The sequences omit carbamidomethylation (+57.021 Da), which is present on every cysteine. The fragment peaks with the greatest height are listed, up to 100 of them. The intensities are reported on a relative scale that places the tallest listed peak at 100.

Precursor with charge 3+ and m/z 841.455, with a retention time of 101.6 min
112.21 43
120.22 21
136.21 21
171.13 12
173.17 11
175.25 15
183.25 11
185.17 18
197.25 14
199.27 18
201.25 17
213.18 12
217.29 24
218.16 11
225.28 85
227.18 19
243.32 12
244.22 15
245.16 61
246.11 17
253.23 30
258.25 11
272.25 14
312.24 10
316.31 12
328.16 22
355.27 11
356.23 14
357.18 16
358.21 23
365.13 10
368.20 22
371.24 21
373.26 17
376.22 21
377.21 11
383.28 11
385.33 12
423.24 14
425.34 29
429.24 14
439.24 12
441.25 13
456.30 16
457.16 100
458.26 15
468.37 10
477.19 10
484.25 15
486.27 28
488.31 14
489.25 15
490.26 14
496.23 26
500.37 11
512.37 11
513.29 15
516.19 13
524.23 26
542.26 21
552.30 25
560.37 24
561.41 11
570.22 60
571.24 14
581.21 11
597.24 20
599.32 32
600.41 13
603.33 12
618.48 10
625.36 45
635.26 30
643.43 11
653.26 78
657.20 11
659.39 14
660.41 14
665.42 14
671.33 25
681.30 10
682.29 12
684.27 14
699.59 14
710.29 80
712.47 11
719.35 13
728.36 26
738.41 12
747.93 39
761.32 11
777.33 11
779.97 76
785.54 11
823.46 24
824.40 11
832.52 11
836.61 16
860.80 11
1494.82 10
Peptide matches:
- (+26)-IIDGAELLIPM(ox)AGLINKDDELAR (0.90)
Theoretical neutral mass: 2521.3462 Da; Bond coverage: 11 of 22; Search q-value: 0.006
Ion assignments:
a2: 225.28
y14++: 779.97
b6: 625.36
a1: 112.21
b2: 253.23
b4: 425.34
b5: 496.23
b3: 368.20
y15++: 836.61
y1: 175.25
y4: 488.31
y5: 603.33
b7: 738.41

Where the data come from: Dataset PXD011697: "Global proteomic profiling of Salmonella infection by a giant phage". Experimental condition: organism: Salmonella enterica serovar Typhimurium; material: cells; medium: M9CA medium with glucose. Digested with trypsin. Which instrument? Orbitrap Fusion Lumos. Fragment masses are of low resolution, good to about 0.5 m/z.